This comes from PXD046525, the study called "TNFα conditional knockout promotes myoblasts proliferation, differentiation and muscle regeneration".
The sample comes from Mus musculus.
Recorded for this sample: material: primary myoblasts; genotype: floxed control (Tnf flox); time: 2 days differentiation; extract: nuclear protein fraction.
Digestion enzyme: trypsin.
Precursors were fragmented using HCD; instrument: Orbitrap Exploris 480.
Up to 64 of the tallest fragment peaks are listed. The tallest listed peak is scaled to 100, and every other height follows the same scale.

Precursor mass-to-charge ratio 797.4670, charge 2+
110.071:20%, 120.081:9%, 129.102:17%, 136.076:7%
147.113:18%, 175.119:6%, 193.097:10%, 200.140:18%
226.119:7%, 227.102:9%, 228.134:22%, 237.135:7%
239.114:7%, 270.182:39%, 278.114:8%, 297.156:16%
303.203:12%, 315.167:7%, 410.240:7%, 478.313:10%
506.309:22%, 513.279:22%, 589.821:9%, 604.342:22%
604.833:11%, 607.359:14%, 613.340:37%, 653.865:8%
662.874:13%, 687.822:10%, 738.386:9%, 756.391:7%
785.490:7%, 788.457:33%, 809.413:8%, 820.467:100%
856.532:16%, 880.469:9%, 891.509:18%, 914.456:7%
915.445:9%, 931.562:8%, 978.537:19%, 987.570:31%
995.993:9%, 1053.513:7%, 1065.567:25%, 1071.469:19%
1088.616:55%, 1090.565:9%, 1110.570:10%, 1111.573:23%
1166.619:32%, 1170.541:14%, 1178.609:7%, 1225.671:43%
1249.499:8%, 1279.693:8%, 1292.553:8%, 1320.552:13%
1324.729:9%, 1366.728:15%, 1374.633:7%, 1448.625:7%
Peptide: GVIVHTMAAVQALGVK (confidence 90%)
Formula: C71H124N20O19S; Precursor error: +7.7 ppm; Explained intensity: 47%; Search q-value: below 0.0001; Protein: Fatty acid CoA ligase Acsl3 (Acsl3, Q9CZW4); Organism: Mus musculus; Neutral mass: 1592.919 Da
Fragment matches: 110.071 is H immonium, 129.102 is a2, 147.113 is y1, 200.140 is internal VQ-CO, 228.134 is internal VQ, 237.135 is internal VH, 239.114 is internal HT, 270.182 is b3, 303.203 is y3, 478.313 is a5, 506.309 is b5, 589.821 is b12^2, 604.833 is y12-NH3^2, 607.359 is b6, 613.340 is y12^2, 653.865 is y13-H2O^2, 662.874 is y13^2, 785.490 is y8, 788.457 is prec-H2O^2, 856.532 is y9, 880.469 is b9, 987.570 is y10, 1088.616 is y11, 1090.565 is b11-NH3, 1225.671 is y12